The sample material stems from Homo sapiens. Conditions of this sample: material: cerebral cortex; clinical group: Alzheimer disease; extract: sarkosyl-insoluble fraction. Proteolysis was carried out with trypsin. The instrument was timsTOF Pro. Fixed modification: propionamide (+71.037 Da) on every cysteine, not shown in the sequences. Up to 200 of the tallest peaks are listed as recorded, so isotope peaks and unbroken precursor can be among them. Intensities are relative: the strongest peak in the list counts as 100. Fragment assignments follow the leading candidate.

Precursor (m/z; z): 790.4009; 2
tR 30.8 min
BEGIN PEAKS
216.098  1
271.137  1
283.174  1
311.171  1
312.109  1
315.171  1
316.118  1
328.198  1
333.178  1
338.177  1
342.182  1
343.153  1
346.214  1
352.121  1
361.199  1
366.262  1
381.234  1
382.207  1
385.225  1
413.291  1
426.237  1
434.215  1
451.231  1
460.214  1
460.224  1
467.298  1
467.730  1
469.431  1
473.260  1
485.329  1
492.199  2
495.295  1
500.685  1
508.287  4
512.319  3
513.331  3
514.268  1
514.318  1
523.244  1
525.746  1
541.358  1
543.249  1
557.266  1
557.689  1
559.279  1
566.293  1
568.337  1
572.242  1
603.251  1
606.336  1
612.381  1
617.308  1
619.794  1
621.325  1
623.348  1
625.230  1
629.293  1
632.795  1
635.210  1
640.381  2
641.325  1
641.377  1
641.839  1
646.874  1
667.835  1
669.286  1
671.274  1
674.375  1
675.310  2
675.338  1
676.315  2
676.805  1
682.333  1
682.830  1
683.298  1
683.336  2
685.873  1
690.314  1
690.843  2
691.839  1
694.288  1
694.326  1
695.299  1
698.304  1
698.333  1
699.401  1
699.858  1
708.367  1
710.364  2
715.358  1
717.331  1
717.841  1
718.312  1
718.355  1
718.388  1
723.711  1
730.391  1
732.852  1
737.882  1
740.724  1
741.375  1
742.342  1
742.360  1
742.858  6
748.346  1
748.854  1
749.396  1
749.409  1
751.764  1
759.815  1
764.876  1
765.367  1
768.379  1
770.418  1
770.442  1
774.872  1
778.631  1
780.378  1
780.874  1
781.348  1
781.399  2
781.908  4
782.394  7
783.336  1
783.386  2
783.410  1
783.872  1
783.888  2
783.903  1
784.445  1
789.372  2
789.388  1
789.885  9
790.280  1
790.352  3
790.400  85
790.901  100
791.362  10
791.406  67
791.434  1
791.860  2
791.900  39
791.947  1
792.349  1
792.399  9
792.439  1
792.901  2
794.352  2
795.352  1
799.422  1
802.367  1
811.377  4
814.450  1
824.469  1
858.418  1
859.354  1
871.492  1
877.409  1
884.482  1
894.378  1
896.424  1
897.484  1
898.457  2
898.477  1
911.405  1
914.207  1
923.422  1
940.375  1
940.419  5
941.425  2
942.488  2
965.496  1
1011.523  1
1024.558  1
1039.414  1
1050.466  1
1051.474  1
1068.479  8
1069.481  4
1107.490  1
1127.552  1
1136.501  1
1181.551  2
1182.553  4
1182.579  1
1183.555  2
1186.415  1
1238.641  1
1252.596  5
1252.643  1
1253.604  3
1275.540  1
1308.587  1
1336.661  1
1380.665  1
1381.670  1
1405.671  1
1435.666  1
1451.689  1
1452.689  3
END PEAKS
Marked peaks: parent++ isotope (790.90) | parent++ (790.40) | parent++ 2nd isotope (791.41) | parent++ 3rd isotope (791.90) | y(8)+ (1068.48) | y(10)+ (1252.60) | y(7)+ (940.42) | y(6)+ (811.38) | y(8)+ isotope (1069.48) | y(4)+ (508.29) | y(10)+ isotope (1253.60) | b(5)+ (512.32) | b(6)+ (640.38) | b(8)+ (898.46) | y(7)+ isotope (941.43) | parent-H2O++ (781.40) | y(9)+ (1181.55) | y(6)-NH3+ (794.35) | b(6)-NH3+ (623.35) | b(5)-NH3+ (495.30) | y(12)+ (1451.69) | y(11)+ (1380.67) | b(3)-NH3+ (311.17) | b(3)+ (328.20) | b(12)+ (1405.67) | y(8)-H2O+ isotope (1051.47) | a(6)+ (612.38) | y(5)+ (682.33) | y(11)+ isotope (1381.67) | b(4)-NH3+ (382.21) | y(6)-NH3+ isotope (795.35) | y(8)-H2O+ (1050.47)
ID: KAQALQEECGYLR
Assignment confidence: 99%
Modifications: only the fixed ones
Molecular formula: C67H110N20O22S
Precursor mass error: +3.0 ppm
Share of listed intensity explained: 61%
Bonds covered: 10 of 12
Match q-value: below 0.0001
From protein: Neurofilament heavy polypeptide (NEFH, P12036)
Protein positions: 219-231
Protein's organism: Homo sapiens
Observed mass: 1578.787 Da